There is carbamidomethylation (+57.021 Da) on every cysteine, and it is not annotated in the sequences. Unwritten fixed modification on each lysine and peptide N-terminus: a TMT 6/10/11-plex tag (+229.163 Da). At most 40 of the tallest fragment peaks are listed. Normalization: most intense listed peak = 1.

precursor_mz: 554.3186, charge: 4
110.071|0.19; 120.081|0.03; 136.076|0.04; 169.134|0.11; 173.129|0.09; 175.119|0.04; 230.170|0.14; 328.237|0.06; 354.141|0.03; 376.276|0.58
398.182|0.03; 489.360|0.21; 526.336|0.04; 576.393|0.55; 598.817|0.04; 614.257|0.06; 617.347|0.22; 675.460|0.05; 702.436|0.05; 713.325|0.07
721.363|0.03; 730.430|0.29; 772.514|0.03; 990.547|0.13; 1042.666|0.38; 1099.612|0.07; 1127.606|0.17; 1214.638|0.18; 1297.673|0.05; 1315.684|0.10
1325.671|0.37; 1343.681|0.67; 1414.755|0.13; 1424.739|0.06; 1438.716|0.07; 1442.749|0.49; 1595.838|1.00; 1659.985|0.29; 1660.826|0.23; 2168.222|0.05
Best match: TAASGIPYHSEVPVSLK 99%
Elemental formula: C95[13C]8H166N22[15N]2O29
Theoretical neutral mass: 2213.2462 Da
Intensity explained: 67%
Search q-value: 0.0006
Protein: Spectrin beta chain, non-erythrocytic 1 (SPTBN1, Q01082)
Residues: 2242-2258
Protein's organism: Homo sapiens
Measured neutral mass: 2213.245 Da
Matched peaks:
b11: 1343.681
y1: 376.276
y3: 576.393
b12: 1442.749
b11-18: 1325.671
b6: 730.430
b5: 617.347
y2: 489.360
H immonium: 110.071
b10: 1214.638
b9: 1127.606
intact tag: 230.170
a12: 1414.755
b8: 990.547
a11: 1315.684
a9: 1099.612
int(PYHSEV): 713.325
b12-18: 1424.739
int(PYHSE): 614.257
y4: 675.460
a6: 702.436
b10-18(2+): 598.817
Y immonium: 136.076
int(HSE): 354.141
int(PYH): 398.182
y5: 772.514

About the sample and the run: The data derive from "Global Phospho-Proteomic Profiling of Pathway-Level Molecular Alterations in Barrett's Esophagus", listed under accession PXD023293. Taxonomy: Homo sapiens. Conditions of this sample: material: esophageal biopsy; multiplexed: Barrett's esophagus, paired adjacent normal and non-Barrett's control biopsies. Digestion: trypsin. Instrument used: Q Exactive HF-X. Fragment peaks have been charge-reduced to 1+ wherever their charge could be determined.